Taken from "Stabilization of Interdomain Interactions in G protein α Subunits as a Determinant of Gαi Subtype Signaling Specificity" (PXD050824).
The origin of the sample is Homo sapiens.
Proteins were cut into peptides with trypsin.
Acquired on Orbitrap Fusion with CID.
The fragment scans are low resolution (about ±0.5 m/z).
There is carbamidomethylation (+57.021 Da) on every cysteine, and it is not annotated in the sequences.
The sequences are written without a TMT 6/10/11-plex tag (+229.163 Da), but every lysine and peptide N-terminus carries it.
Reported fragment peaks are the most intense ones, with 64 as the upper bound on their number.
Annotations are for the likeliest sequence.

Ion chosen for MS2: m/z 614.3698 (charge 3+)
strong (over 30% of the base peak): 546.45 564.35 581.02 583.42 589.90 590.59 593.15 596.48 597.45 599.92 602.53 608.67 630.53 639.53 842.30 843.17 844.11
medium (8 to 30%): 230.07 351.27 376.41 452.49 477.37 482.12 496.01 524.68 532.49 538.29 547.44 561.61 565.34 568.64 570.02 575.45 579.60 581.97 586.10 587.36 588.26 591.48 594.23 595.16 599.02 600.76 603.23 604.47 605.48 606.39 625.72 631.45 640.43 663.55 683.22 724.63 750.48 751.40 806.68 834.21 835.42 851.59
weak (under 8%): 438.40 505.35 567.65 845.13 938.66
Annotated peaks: y1 +K 376.41 | y2 +T 477.37 | y3 +S 564.35 | y4 +V 663.55 | y5 +S 750.48 | y6 +T 851.59 | y7 +S 938.66 | b1 +K 587.36 | b4(2+) +TSQ 452.49 | b5(2+) +S 496.01 | b6(2+) +T 546.45 | b7(2+) +S 589.90 | b8(2+) +V 639.53 | b9(2+) +S 683.22 | b7-H2O(2+) 581.02 | b8-H2O(2+) 630.53 | b10-H2O(2+) 724.63 | p-H2O(3+) 608.67 | y3 M+1 565.34
Candidate peptides:
#1 KTSQSTSVSTK [near certain]
PTMs: only the fixed ones | Calculated mass: 1840.0874 Da | Mass error: +0.1 ppm | Backbone bonds with an ion: 8 of 10 | Protein match: Discoidin, CUB and LCCL domain-containing protein 1 (DCBLD1, Q8N8Z6) | Taxon: Homo sapiens | Neutral mass: 1840.088 Da | Order taken from the database: T2-Q4